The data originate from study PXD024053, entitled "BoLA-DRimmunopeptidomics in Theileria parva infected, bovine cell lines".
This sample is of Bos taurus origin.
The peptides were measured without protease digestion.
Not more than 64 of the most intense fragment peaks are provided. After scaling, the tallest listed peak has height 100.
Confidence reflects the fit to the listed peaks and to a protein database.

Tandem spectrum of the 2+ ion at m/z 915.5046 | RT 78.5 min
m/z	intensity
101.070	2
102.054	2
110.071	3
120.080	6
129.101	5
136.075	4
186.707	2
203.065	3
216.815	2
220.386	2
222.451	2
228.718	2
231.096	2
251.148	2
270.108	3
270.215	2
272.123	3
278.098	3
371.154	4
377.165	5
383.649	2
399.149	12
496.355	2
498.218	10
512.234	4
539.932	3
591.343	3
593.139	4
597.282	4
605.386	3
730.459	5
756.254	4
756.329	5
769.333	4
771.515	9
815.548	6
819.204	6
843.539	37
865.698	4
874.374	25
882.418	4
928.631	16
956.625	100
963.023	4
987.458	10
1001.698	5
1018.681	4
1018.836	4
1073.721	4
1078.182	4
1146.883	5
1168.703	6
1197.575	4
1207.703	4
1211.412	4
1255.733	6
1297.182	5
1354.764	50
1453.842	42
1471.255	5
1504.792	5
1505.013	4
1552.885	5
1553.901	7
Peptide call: RLLIYAILPDGEVVGDS
Estimated probability: 0.99
PTMs: none; Molecular formula: C83H136N20O26; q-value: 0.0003; Species: Bos taurus; Observed mass: 1828.995 Da
Peak assignments:
ion	m/z
b8	956.625
b12	1354.764
b13	1453.842
b7	843.539
y9	874.374
a8	928.631
int. PDGE	399.149
int. PDGEV	498.218
y10	987.458
a7	815.548
b10	1168.703
b6	730.459
y4	377.165
int. PDGEVV	597.282
b11-H2O	1207.703
Y immonium	136.075
y2-H2O	203.065
int. VGD	272.123
int. PDG	270.108
y3	278.098
b4	496.355
E immonium	102.054